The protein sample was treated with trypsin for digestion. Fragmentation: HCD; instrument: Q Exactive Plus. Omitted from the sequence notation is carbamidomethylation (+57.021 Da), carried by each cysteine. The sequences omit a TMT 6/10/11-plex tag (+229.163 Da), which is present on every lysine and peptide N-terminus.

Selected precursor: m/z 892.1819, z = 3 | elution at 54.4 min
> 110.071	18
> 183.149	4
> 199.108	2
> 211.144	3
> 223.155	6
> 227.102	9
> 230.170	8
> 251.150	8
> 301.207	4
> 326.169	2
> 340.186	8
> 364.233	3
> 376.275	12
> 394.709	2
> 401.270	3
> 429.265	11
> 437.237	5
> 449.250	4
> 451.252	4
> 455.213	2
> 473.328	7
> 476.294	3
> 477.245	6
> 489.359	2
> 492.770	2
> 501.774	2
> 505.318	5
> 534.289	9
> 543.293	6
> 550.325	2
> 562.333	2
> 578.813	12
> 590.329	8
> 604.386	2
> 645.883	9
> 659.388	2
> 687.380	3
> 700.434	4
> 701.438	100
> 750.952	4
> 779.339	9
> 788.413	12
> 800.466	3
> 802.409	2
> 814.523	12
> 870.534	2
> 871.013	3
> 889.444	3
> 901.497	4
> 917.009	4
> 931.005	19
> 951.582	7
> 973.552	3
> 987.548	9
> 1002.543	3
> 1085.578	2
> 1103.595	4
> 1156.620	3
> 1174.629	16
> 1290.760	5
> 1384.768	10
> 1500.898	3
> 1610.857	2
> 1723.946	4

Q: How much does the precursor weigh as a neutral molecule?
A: Taking the proton mass 1.00728 off the m/z and then multiplying by 3 gives 2673.524 Da.

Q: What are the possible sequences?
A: AQPFDITTAPLPELHIPVEK - confident, 99%

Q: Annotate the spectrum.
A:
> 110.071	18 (immonium H)
> 183.149	4 (int(PL-CO))
> 199.108	2 (int(PE-CO))
> 211.144	3 (int(PL))
> 223.155	6 (int(LH-CO))
> 227.102	9 (int(PE))
> 230.170	8 (cleaved tag)
> 251.150	8 (int(LH))
> 301.207	4 (b1)
> 326.169	2 (int(PVE))
> 340.186	8 (int(LPE))
> 364.233	3 (int(LHI))
> 376.275	12 (y1)
> 394.709	2 (unassigned)
> 401.270	3 (a2)
> 429.265	11 (b2)
> 437.237	5 (int(PLPE))
> 449.250	4 (unassigned)
> 451.252	4 (unassigned)
> 455.213	2 (unassigned)
> 473.328	7 (unassigned)
> 476.294	3 (y6++)
> 477.245	6 (int(PELH))
> 489.359	2 (unassigned)
> 492.770	2 (unassigned)
> 501.774	2 (unassigned)
> 505.318	5 (y2)
> 534.289	9 (unassigned)
> 543.293	6 (unassigned)
> 550.325	2 (int(PLPEL))
> 562.333	2 (unassigned)
> 578.813	12 (unassigned)
> 590.329	8 (int(PELHI))
> 604.386	2 (y3)
> 645.883	9 (y9++)
> 659.388	2 (unassigned)
> 687.380	3 (int(PLPELH))
> 700.434	4 (unassigned)
> 701.438	100 (y4)
> 750.952	4 (y11++)
> 779.339	9 (unassigned)
> 788.413	12 (b5)
> 800.466	3 (unassigned)
> 802.409	2 (unassigned)
> 814.523	12 (y5)
> 870.534	2 (unassigned)
> 871.013	3 (unassigned)
> 889.444	3 (unassigned)
> 901.497	4 (b6)
> 917.009	4 (unassigned)
> 931.005	19 (b15++)
> 951.582	7 (y6)
> 973.552	3 (unassigned)
> 987.548	9 (b16++)
> 1002.543	3 (b7)
> 1085.578	2 (b8-H2O)
> 1103.595	4 (b8)
> 1156.620	3 (b9-H2O)
> 1174.629	16 (b9)
> 1290.760	5 (y9)
> 1384.768	10 (b11)
> 1500.898	3 (y11)
> 1610.857	2 (b13)
> 1723.946	4 (b14)

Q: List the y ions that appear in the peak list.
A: y1, y2, y3, y4, y5, y6, y9 and y11.

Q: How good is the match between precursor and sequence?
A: The error is +3.4 ppm, given a calculated m/z of 892.1789.

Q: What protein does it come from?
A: ATP-binding protein (DQK91_08425, A0A6P1ZIU0), residues 87 to 106.